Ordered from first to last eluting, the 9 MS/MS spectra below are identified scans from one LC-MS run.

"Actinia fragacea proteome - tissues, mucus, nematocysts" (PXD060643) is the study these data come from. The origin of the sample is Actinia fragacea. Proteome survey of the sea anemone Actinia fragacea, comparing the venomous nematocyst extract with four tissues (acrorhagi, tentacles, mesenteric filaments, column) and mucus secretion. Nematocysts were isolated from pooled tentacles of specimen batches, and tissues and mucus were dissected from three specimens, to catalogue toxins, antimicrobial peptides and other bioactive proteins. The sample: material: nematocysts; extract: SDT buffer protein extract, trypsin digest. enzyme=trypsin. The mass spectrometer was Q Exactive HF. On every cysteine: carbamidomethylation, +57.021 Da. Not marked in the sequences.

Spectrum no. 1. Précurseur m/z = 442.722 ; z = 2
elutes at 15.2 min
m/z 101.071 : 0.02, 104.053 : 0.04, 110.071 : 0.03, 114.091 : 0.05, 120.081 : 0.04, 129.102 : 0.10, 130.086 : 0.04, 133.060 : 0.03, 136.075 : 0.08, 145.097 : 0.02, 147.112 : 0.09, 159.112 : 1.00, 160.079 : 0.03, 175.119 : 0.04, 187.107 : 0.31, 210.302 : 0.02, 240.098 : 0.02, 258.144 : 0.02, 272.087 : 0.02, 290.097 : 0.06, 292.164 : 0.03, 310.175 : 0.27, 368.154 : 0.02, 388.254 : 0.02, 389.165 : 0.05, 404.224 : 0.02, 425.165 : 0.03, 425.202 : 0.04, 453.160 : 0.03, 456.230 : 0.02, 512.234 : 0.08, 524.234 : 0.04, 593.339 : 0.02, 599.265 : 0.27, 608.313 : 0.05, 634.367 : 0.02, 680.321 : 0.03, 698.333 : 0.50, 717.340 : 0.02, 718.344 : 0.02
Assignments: 159.112: a2 | 698.333: y6 | 187.107: b2 | 310.175: y2 | 599.265: y5 | 129.102: y1-H2O | 147.112: y1 | 136.075: immonium Y | 512.234: y4 | 290.097: internal SSD | 389.165: internal VSSD | 130.086: y1-NH3 | 425.202: y3 | 680.321: y6-H2O | 453.160: internal SSDY | 292.164: y2-H2O | 272.087: internal SSD-H2O
Possible identities:
#1 SVVSSDYK	0.99

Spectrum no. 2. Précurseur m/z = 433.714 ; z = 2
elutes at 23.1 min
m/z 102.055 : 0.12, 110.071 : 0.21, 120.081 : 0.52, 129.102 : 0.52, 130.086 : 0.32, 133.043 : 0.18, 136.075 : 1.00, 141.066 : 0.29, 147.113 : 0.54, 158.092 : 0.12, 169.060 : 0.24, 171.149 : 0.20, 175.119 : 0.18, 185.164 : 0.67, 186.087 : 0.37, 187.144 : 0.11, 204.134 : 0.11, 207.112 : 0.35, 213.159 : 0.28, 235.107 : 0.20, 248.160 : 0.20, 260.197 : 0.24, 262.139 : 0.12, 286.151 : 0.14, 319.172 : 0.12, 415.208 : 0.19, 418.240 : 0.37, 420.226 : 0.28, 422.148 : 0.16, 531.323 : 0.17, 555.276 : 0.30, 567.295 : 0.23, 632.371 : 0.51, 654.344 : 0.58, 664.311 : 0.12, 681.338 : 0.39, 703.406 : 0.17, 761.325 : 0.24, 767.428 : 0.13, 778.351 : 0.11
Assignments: 147.113: y1 | 120.081: immonium F | 129.102: y1-H2O | 681.338: y5 | 186.087: b2 | 130.086: y1-NH3 | 420.226: y3 | 169.060: b2-NH3 | 260.197: y2 | 567.295: y4 | 133.043: immonium C(cam) | 422.148: internal NFC | 664.311: y5-NH3 | 158.092: a2 | 778.351: y6-NH3
Possible identities:
#1 ANNFCLK	0.99

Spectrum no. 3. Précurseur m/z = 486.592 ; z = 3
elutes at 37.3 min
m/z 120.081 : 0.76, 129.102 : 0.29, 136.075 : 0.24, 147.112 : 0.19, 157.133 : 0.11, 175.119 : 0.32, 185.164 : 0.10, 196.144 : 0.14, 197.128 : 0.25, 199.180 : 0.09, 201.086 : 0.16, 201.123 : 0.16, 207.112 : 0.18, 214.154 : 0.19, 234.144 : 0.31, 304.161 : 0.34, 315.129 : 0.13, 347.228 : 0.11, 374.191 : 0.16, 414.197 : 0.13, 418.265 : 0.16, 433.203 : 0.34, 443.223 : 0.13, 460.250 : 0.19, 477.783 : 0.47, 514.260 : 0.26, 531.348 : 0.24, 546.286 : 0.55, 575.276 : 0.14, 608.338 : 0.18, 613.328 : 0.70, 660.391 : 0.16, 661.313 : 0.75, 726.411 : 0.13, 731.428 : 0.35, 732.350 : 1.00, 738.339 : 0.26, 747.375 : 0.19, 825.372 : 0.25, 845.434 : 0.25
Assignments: 732.350: y6 | 661.313: y5 | 613.328: b6 | 546.286: y4 | 304.161: y2 | 433.203: y3 | 175.119: y1 | 514.260: b5 | 845.434: y7 | 414.197: internal QDAV | 443.223: b4 | 726.411: b7 | 315.129: internal QDA
Possible identities:
#1 AKQDAVIADLEER	0.99

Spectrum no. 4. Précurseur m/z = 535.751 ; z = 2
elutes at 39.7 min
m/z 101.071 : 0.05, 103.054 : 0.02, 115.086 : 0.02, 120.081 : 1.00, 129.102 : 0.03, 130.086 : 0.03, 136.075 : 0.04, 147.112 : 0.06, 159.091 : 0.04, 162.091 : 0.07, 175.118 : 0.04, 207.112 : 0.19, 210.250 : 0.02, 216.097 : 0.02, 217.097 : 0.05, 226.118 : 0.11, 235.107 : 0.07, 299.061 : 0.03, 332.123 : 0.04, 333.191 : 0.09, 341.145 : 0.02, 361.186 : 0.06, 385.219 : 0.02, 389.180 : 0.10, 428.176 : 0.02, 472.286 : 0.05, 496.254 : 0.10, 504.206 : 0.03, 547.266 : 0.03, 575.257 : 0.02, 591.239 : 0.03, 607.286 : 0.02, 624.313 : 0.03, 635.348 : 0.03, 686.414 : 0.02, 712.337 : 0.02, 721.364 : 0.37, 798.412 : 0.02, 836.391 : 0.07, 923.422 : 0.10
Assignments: 120.081: immonium F | 721.364: y5 | 207.112: a2 | 226.118: internal PQ | 389.180: internal PQY | 496.254: y3 | 923.422: y7 | 333.191: y2 | 836.391: y6 | 235.107: b2 | 147.112: y1 | 361.186: y5 2+ | 217.097: b2-H2O | 101.071: immonium Q | 332.123: b3-H2O | 136.075: immonium Y | 159.091: immonium W | 504.206: internal DPQY | 129.102: y1-H2O | 130.086: y1-NH3 | 624.313: y4 | 575.257: internal PQYW | 341.145: internal DPQ | 607.286: y4-NH3 | 428.176: internal SDPQ
Possible identities:
#1 FSDPQYWK	0.99

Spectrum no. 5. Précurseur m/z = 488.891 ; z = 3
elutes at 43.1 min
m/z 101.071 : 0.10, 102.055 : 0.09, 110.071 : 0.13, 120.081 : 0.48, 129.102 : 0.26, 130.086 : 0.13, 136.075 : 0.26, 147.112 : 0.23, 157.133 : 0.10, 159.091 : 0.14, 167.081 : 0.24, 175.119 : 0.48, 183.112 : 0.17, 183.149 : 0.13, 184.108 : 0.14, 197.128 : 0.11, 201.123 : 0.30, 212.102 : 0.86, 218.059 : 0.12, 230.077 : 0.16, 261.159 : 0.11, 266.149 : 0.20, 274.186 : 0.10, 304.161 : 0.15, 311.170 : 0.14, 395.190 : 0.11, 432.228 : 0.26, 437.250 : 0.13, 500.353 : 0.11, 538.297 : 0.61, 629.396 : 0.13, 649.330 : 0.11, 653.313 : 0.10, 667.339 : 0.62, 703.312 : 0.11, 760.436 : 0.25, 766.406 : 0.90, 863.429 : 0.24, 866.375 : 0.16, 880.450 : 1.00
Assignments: 175.119: y1 | 120.081: immonium F | 201.123: a2 | 136.075: immonium Y | 866.375: y6 | 304.161: y2 | 159.091: immonium W | 110.071: immonium H | 395.190: b4-H2O | 703.312: y5 | 102.055: a1
Possible identities:
#1 EVPSWYFHDER	0.90

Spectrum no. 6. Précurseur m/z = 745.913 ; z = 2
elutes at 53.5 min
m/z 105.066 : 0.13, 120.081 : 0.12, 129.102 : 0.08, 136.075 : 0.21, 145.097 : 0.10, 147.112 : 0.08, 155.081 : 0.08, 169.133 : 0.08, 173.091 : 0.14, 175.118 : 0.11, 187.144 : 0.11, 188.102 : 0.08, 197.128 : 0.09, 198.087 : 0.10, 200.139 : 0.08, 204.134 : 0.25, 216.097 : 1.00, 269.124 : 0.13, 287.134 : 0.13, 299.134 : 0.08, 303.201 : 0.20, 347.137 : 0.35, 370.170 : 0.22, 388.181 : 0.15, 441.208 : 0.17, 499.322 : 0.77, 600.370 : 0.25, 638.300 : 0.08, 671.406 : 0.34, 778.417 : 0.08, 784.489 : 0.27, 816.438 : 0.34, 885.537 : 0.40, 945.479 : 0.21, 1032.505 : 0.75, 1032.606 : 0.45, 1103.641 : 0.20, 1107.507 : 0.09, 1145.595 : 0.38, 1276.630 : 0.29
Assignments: 499.322: y5 | 1032.606: y10 | 885.537: y9 | 671.406: y7 | 784.489: y8 | 600.370: y6 | 204.134: y2 | 370.170: b4-H2O | 303.201: y3 | 1103.641: y11 | 441.208: b5-H2O | 388.181: b4 | 173.091: b2 | 269.124: b3-H2O | 287.134: b3 | 120.081: immonium F | 145.097: a2 | 197.128: internal PV | 155.081: b2-H2O | 129.102: y1-H2O | 169.133: internal PV-CO | 147.112: y1
Possible identities:
#1 ATNTAFTLATPVVGK	0.99
Apparently also in the isolation window: SQMLSEAPSILCR (2+), giving 175.118: y1 | 216.097: b2 | 347.137: b3 | 816.438: y7 | 945.479: y8 | 1032.505: y9 | 1145.595: y10 | 1276.630: y11

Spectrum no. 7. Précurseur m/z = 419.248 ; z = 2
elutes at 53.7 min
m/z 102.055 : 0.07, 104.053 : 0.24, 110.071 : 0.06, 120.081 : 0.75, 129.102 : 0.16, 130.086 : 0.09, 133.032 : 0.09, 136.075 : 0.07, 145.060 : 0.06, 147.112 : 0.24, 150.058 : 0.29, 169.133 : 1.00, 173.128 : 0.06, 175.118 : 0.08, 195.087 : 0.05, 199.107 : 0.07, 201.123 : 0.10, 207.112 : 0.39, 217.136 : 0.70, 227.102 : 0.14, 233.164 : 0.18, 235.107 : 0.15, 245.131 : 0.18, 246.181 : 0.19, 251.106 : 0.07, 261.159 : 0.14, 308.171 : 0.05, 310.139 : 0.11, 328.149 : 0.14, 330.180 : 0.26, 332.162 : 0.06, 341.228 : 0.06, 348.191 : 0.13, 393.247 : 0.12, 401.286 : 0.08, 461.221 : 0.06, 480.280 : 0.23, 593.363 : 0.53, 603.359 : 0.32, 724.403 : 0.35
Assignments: 120.081: immonium F | 217.136: a2 | 593.363: y5 | 207.112: internal SF-CO | 724.403: y6 | 330.180: internal LSF-H2O | 104.053: immonium M | 147.112: y1 | 480.280: y4 | 246.181: y2 | 245.131: b2 | 129.102: y1-H2O | 235.107: internal SF | 348.191: internal LSF | 393.247: y3 | 201.123: internal LS | 130.086: y1-NH3 | 332.162: internal MLS | 173.128: internal LS-CO
Possible identities:
#1 LMLSFVK	0.99

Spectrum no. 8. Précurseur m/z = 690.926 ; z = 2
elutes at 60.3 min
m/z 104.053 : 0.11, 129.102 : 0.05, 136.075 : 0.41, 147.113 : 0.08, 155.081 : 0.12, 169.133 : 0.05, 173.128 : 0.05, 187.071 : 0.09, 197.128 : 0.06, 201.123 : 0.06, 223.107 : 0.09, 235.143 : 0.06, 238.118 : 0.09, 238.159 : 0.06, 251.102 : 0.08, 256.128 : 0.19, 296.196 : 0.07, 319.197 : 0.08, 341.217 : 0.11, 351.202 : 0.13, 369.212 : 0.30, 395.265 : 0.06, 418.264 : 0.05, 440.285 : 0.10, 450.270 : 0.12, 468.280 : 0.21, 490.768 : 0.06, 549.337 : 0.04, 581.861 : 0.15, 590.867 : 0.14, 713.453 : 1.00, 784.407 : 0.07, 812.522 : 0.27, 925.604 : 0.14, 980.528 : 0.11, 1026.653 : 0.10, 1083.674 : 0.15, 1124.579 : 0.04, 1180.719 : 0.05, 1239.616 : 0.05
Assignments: 713.453: y7 | 369.212: internal PGTL | 812.522: y8 | 468.280: internal PGTLV | 256.128: internal PGT | 1083.674: y11 | 581.861: y12-H2O 2+ | 590.867: y12 2+ | 925.604: y9 | 155.081: internal PG | 1026.653: y10 | 238.118: internal PGT-H2O | 319.197: y3 | 147.113: y1 | 296.196: internal VPV | 197.128: internal VP | 395.265: internal VPVV | 201.123: b2 | 173.128: a2 | 418.264: y4 | 129.102: y1-H2O | 169.133: internal VP-CO | 1180.719: y12
Possible identities:
#1 LSPGTLVPVVVTAK	0.99
Apparently also in the isolation window: EGMYSYVDGSPVSHLNWK (3+), giving 187.071: b2 | 784.407: y6 | 980.528: y8 | 1124.579: y10 | 1239.616: y11

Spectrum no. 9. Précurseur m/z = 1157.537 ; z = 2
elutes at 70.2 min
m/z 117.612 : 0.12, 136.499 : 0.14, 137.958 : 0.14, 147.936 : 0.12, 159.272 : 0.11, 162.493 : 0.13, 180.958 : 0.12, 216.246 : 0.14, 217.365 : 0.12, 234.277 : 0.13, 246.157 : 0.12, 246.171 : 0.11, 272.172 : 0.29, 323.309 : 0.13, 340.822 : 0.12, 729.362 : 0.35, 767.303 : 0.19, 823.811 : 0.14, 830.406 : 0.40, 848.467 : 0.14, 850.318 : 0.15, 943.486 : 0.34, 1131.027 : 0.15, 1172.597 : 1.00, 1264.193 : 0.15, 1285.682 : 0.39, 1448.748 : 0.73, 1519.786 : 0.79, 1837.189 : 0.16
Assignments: 1172.597: y11 | 1519.786: y14 | 1448.748: y13 | 830.406: y8 | 1285.682: y12 | 729.362: y7 | 943.486: y9 | 272.172: y2
Possible identities:
#1 MNGYDDVAYITQITSQAGNPR	0.90